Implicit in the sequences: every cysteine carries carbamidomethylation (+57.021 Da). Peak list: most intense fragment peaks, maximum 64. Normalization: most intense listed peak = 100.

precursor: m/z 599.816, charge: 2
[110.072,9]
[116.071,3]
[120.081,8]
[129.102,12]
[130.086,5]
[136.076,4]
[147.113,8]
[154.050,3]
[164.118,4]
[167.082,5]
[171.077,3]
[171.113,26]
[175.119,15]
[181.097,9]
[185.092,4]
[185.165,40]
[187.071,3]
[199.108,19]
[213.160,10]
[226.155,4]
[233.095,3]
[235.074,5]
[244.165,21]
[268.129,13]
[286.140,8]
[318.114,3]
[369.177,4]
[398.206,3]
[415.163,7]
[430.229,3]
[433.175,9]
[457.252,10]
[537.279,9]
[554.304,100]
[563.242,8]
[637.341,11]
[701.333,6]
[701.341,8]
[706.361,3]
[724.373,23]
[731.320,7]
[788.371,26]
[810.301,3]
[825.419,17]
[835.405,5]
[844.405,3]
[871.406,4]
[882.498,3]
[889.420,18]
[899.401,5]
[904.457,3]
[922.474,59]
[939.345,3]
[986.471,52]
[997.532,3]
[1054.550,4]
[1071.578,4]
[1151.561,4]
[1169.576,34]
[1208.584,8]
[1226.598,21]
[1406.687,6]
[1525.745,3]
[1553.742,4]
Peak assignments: 175.12 [y1+ +R], 457.25 [y4+ +PAN], 554.30 [y5+ +P], 701.34 [y6+ +M(ox)], 788.37 [y7+ +S], 889.42 [y8+ +T], 986.47 [y9+ +P], 213.16 [b2+ +VL], 537.28 [y5-NH3+], 637.34 [y6-CH4SO+], 825.42 [y8-CH4SO+], 871.41 [y8-H2O+], 922.47 [y9-CH4SO+], 724.37 [b7-H2O+], 185.17 [a2+], 171.11 [int(PT-CO)], 181.10 [int(PT-H2O)], 199.11 [int(PT)], 235.07 [int(SM(ox))], 268.13 [int(PTS-H2O)], 286.14 [int(PTS)], 433.18 [int(PTSM(ox))]
Putative peptide: VLPTSM(ox)PPANR
Reliability: very high
Modifications: oxidation on M6 | Formula: C51H87N15O16S | Theoretical neutral mass: 1197.6176 Da | Intensity explained: 65% | Bond coverage: 7 of 10 | Measured neutral mass: 1197.617 Da | Order taken from the database: V1-L2, P8-N10

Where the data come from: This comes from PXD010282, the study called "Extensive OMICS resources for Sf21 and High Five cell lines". The study's record names Spodoptera frugiperda and Trichoplusia ni. Sample conditions: strain: Sf21; material: cells; extract: tryptic peptides, high pH reversed-phase prefractionated; method: MaxQuant Andromeda peak list, HCD FTMS. Protein digestion was performed with trypsin. Fragment m/z values are singly charged equivalents where a charge could be assigned, and as recorded otherwise.